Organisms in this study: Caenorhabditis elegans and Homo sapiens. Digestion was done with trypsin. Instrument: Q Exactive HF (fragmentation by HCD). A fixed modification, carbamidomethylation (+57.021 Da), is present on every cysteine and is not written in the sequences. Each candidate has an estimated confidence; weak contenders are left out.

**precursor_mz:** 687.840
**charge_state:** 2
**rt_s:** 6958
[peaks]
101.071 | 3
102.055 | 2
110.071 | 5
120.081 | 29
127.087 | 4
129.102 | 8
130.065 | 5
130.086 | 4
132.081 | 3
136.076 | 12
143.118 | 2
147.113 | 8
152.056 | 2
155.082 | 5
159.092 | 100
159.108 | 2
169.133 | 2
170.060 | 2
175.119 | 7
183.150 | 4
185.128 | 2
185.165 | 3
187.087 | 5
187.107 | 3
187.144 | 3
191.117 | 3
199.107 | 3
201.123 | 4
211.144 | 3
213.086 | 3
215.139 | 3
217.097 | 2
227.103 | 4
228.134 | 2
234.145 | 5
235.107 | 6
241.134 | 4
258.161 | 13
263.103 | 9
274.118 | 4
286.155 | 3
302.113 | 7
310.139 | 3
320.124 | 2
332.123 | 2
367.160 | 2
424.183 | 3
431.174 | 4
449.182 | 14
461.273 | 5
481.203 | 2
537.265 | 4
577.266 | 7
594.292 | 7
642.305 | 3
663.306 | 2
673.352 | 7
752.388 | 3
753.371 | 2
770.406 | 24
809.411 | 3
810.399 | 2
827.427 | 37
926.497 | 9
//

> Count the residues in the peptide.
Length: 12 residues.

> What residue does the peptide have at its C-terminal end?
Residue: lysine (K).

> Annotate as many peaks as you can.
| m/z | ion |
|---|---|
| 120.081 | Imm-F |
| 127.087 | internal-GP-CO |
| 129.102 | y1-H2O |
| 130.086 | y1-NH3 |
| 147.113 | y1 |
| 155.082 | internal-GP |
| 159.092 | Imm-W |
| 201.123 | internal-LS |
| 213.086 | internal-PD |
| 228.134 | internal-NL |
| 234.145 | y2 |
| 235.107 | a2 |
| 258.161 | internal-WV-CO |
| 263.103 | b2 |
| 274.118 | internal-DW-CO |
| 286.155 | internal-WV |
| 302.113 | internal-DW |
| 310.139 | internal-PPD |
| 367.160 | internal-GPPD |
| 424.183 | internal-PPDN |
| 431.174 | b3-H2O |
| 449.182 | b3 |
| 461.273 | y4 |
| 537.265 | internal-PPDNL |
| 673.352 | y6 |
| 752.388 | y7-H2O |
| 770.406 | y7 |
| 809.411 | y8-H2O |
| 810.399 | y8-NH3 |
| 827.427 | y8 |
| 926.497 | y9 |

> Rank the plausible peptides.
FDWVGPPDNLSK, probability 99%

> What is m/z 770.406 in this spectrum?
The peak at m/z 770.406 comes from y7, that is, the last 7 residues (PPDNLSK), charge 1+.

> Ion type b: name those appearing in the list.
b2 and b3.